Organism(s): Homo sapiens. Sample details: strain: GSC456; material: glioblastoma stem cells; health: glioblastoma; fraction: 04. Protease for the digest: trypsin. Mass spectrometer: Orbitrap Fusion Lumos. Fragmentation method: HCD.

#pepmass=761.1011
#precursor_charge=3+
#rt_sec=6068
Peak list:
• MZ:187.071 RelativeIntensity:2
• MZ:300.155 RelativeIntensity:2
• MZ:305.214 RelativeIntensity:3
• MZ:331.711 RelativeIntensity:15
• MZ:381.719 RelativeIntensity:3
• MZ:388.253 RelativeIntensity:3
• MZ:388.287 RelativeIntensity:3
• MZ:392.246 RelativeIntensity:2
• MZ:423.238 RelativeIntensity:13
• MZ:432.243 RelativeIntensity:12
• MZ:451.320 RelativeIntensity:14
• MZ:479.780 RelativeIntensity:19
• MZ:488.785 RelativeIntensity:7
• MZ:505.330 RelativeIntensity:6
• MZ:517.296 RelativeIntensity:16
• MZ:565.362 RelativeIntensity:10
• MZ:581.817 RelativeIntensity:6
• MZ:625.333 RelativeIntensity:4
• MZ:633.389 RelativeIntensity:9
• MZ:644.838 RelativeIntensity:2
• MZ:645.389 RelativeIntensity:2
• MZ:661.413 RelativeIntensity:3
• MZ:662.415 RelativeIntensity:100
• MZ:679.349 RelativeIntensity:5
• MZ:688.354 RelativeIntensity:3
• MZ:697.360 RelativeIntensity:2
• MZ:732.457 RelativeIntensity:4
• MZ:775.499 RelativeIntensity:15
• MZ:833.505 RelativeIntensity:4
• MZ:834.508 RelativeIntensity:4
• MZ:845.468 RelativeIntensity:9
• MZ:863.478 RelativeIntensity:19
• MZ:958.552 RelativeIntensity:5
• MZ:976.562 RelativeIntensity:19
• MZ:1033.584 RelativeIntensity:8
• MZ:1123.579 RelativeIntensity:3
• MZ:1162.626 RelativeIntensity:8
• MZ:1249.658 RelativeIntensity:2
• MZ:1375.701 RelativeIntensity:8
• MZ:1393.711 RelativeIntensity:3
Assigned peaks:
m/z 187.071: int. GE
m/z 300.155: int. LGE
m/z 305.214: cleaved tag
m/z 331.711: y3^2
m/z 388.253: y4^2
m/z 392.246: b1
m/z 451.320: y1
m/z 505.330: b2
m/z 565.362: y2
m/z 633.389: b3
m/z 645.389: y3-NH3
m/z 662.415: y3
m/z 775.499: y4
m/z 845.468: b5-H2O
m/z 863.478: b5
m/z 958.552: b6-H2O
m/z 976.562: b6
m/z 1033.584: b7
m/z 1162.626: b8
m/z 1249.658: b9
m/z 1375.701: b11-H2O
m/z 1393.711: b11
Sequences that fit: {"[TMTpro]-SIQETLGESGSLLPNK[TMTpro]": "confident, 99%"}
PTMs: a TMTpro tag on the N-terminus and a TMTpro tag on K16
Theoretical neutral mass: 2280.2822 Da
Precursor mass error: -0.3 ppm
Intensity explained: 70%
Bonds covered: 13 of 15
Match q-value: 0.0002
Taxon: Homo sapiens
Neutral mass: 2280.281 Da
Residues the ladder does not order: E4-T5, G10-S11